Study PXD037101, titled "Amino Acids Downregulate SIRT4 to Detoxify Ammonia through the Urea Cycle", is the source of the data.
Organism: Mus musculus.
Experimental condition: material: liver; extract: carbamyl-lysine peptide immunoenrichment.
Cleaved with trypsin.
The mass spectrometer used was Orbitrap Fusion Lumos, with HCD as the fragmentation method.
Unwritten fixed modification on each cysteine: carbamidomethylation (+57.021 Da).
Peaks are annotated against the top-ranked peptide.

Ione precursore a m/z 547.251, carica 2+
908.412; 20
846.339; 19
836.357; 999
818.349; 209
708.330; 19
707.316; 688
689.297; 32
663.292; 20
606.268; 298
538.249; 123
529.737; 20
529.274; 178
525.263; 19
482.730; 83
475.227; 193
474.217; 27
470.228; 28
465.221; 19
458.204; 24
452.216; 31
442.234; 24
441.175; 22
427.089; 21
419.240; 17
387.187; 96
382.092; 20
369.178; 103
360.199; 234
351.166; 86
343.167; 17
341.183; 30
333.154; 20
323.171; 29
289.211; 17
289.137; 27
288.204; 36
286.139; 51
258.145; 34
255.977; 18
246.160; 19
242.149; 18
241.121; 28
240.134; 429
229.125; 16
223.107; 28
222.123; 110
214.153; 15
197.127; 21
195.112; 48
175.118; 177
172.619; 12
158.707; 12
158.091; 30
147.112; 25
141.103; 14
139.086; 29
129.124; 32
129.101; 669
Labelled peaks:
- y(1) +R, 175.12
- y(3) +NA, 360.20
- y(4) +D, 475.23
- y(5) +M, 606.27
- y(6) +T, 707.32
- y(7) +E, 836.36
- y(8)^2 +K, 482.73
- b(2) +EK, 258.15
- b(3) +E, 387.19
- y(1)-NH3, 158.09
- y(4)-NH3, 458.20
- y(6)-H2O, 689.30
- y(7)-H2O, 818.35
- y(8)-NH3^2, 474.22
- b(2)-H2O, 240.13
- b(2)-NH3, 241.12
- b(3)-H2O, 369.18
- b(4)-H2O, 470.23
- prec-H2O^2, 538.25
Best candidate: EKETMDNAR, probability 99%
Elemental formula: C42H72N14O18S
Calculated monoisotopic mass: 1092.4870 Da
Cleavages seen: 7 of 8
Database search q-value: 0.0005
Protein: Macrophage mannose receptor 1 (Mrc1, Q61830)
Protein positions: 817-825
Residues whose order the peaks leave open: N7-A8